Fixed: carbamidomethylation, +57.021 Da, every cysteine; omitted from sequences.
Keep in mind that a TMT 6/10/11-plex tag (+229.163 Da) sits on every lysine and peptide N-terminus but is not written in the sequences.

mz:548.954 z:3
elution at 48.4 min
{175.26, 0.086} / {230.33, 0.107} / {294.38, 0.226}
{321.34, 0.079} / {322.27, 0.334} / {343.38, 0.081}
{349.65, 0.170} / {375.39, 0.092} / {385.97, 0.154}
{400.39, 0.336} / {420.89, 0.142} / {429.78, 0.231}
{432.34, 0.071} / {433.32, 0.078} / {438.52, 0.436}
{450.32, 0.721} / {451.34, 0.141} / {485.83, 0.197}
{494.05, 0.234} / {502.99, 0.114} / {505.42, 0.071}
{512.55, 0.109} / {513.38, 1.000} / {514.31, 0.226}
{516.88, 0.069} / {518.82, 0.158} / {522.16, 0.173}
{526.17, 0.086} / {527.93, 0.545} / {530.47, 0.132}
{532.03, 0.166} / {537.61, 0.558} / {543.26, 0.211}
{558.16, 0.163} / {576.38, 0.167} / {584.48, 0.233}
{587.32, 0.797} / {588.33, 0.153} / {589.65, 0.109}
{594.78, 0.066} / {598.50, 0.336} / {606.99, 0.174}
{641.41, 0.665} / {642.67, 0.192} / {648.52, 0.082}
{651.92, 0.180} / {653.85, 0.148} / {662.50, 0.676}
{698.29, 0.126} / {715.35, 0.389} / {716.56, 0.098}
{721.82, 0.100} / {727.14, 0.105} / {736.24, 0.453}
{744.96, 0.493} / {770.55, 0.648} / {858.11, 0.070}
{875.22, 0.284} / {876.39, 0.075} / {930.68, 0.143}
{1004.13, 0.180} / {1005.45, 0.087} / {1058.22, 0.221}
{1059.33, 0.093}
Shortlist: {"LGIQECQHQFR": "possible, 50%", "IGIQECQHQFR": "possible, 50%"}
The sequence fits with Ile and with Leu.
Assignments, taking the likeliest candidate: 175.26 y1 | 294.38 y4++ | 321.34 b4++ | 322.27 y2 | 343.38 b1 | 385.97 b5++ | 400.39 b2 | 432.34 y3-H2O | 433.32 y3-NH3 | 438.52 y6++ | 450.32 y3 | 451.34 y3 M+1 | 502.99 y7++ | 513.38 b3 | 514.31 b3 M+1 | 543.26 precursor-H2O+++ | 587.32 y4 | 588.33 y4 M+1 | 598.50 b8++ | 641.41 b4 | 651.92 y10++ | 662.50 b9++ | 715.35 y5 | 736.24 b10++ | 770.55 b5 | 875.22 y6 | 876.39 y6 M+1 | 930.68 b6

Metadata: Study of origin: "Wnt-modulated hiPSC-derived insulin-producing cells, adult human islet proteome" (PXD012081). Species of origin: Homo sapiens. The sample: run type: fraction series; material: hiPSC-derived pancreatic endocrine cells and adult pancreatic islets (mixed in TMT pool); extract: basic pH reversed-phase peptide fraction. The protein sample was treated with trypsin for digestion. Recorded with CID fragmentation (instrument: Orbitrap Fusion). Fragment m/z values are accurate only to about 0.5.